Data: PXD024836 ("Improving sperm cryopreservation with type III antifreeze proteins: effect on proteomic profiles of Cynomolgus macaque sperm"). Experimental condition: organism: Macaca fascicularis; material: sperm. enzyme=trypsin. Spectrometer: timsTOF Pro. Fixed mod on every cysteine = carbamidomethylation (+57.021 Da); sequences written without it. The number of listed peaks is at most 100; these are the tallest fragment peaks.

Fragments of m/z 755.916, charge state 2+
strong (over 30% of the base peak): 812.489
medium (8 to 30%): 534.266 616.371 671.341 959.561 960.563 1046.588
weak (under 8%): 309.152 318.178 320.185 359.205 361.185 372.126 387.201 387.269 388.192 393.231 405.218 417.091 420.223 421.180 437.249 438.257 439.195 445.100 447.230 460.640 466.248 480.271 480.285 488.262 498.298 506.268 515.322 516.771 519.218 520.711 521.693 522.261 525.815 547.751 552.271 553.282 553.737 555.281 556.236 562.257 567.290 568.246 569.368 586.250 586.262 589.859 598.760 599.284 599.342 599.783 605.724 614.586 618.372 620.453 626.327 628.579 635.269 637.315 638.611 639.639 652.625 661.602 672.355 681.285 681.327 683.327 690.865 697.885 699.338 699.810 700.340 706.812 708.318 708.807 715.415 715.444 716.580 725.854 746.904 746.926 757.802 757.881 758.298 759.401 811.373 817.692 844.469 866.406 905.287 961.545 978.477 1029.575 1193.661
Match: LGFFSFPVTQVLR, secure
Modifications: none; Chemical formula: C74H111N17O17; Calculated monoisotopic mass: 1509.8344 Da; Cleavages seen: 8 of 12; Neutral mass: 1509.817 Da; Cleavage: one end was not made by the enzyme; Order not fixed by the main ion series: L1-F3, V11-R13
Marked peaks:
812.49,y7
1046.59,y9
534.27,b5-18
960.56,y8 iso1
959.56,y8
616.37,y5
552.27,b5
318.18,b3
1193.66,y10
681.33,b6-18
715.44,y6
1029.58,y9-17
515.32,y4
439.20,int. GFFS
480.29,y8^2
447.23,b4-18
699.34,b6
746.93,precursor-18^2
690.87,y12-17^2
387.27,y3
498.30,y4-17
599.34,y5-17